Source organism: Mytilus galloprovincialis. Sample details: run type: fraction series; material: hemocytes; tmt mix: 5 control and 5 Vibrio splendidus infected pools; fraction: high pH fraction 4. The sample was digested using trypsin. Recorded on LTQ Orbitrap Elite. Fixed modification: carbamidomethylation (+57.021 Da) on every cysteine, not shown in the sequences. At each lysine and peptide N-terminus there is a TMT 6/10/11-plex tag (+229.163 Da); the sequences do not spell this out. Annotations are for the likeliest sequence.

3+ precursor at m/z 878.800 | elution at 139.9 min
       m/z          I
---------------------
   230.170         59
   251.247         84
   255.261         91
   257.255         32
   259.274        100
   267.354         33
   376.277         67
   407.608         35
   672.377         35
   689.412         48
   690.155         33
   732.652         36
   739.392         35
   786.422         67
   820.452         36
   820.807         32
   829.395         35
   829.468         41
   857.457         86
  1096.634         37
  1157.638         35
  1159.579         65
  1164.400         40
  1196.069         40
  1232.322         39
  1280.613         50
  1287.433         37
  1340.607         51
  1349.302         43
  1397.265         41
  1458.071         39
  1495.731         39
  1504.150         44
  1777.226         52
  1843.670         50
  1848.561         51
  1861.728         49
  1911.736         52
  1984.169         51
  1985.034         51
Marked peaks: 376.277 (y1 +K), 689.412 (y5), 820.452 (y6 +M), 672.377 (b4), 786.422 (b5 +N), 857.457 (b6 +A), 1159.579 (b9 +STN), 829.468 (a6), 230.170 (intact tag)
Candidate sequences:
- EALENASTNTEVLNVMGNAAK	good, 90%
Calculated monoisotopic mass: 2633.3736 Da; Bond coverage: 7 of 20; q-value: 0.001; Organism: Mytilus galloprovincialis; Neutral mass: 2633.378 Da